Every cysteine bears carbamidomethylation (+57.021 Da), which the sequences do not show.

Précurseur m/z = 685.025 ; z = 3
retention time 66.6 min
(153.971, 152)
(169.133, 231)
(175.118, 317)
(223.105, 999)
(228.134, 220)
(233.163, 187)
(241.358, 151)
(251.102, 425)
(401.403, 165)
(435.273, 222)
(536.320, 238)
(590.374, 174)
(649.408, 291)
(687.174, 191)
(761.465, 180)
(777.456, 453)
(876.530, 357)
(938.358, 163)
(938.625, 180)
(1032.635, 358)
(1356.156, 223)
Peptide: SYVDSEGSPVGVVQLTFLR [0.90]
Mods: none; Molecular formula: C92H145N23O30; Intensity explained: 66%; Bond coverage: 8 of 18; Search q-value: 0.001; Precursor neutral mass: 2052.053 Da; Peptide ends: one end was not made by the enzyme
Assigned peaks:
175.118: y1
223.105: a2
228.134: internal-VQ
251.102: b2
435.273: y3
536.320: y4
649.408: y5
777.456: y6
876.530: y7
1032.635: y9

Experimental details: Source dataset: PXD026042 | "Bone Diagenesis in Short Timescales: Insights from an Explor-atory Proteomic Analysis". The sample is from Rattus rattus. Exploratory bottom-up proteomics of rat limb bones to see how post-mortem conditions affect bone protein decay over short forensic timescales. Whole carcasses and excised fleshed limbs were exposed on a plastic surface, and defleshed bones were buried in soil. Samples were retrieved at intervals over 28 weeks, with 0-week controls. Recorded for this sample: material: limb bone; extract: acid-insoluble guanidine hydrochloride extract. The proteins underwent trypsin digestion. Acquisition was done on Q Exactive HF.